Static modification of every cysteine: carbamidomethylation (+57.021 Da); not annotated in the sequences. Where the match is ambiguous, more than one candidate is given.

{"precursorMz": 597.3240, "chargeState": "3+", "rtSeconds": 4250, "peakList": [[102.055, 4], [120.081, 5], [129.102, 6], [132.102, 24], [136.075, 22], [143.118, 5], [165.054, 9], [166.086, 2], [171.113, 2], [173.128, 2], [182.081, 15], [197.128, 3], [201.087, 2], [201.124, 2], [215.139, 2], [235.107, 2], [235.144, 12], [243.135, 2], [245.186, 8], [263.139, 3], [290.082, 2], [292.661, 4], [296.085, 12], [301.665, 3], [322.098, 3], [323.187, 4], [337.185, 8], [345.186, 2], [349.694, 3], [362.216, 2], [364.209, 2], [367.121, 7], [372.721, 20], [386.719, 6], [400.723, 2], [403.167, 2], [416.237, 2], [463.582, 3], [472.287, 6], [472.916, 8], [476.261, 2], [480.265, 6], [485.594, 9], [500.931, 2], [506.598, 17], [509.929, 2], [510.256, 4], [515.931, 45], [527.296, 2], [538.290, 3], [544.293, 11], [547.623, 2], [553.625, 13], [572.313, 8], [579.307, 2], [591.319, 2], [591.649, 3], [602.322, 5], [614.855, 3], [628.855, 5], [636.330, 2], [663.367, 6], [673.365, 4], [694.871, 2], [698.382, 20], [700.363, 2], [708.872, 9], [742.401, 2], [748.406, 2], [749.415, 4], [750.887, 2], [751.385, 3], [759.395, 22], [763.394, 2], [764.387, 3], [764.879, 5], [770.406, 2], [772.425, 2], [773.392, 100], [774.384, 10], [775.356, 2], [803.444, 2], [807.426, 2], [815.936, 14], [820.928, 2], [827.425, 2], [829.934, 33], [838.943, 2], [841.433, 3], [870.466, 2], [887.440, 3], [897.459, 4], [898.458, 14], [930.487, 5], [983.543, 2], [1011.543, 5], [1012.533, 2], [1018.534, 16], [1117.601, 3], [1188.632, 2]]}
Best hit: RTSKEAVSQRLCELL [0.99]
Modified residues: only the fixed ones; Chemical formula: C74H132N24O25S; Monoisotopic mass: 1788.9516 Da; Explained intensity: 38%; Bond coverage: 10 of 14; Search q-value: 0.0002; Neutral mass: 1788.950 Da; Order not fixed by the main ion series: R1-S3, K4-E5, S8-Q9
Identified fragments:
- immonium E, 102.055
- y1, 132.102
- y2, 245.186
- b5-H2O^2, 292.661
- b5^2, 301.665
- b6^2, 337.185
- b3, 345.186
- b7^2, 386.719
- int(LCE), 403.167
- b10^2, 572.313
- p-H2O^3, 591.319
- p-NH3^3, 591.649
- b5, 602.322
- b11^2, 628.855
- b6, 673.365
- b12-NH3^2, 700.363
- b12^2, 708.872
- b13-H2O^2, 764.387
- b13-NH3^2, 764.879
- b7, 772.425
- b13^2, 773.392
- y6, 803.444
- b14-H2O^2, 820.928
- b14^2, 829.934
- y8, 1018.534
- y9, 1117.601
- y10, 1188.632

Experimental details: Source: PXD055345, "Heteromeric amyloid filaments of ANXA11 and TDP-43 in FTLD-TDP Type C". Sample organism: Homo sapiens. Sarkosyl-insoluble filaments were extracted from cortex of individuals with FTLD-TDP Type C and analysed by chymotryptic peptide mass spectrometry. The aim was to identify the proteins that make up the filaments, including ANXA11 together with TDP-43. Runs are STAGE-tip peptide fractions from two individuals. The sample: material: prefrontal cortex, sarkosyl-insoluble filament extract; clinical group: FTLD-TDP type C; extract: sarkosyl-insoluble, chymotrypsin digest; fraction: 1. Proteolytic enzyme: chymotrypsin. Tandem mass spectra were obtained on Q Exactive Plus by means of HCD fragmentation.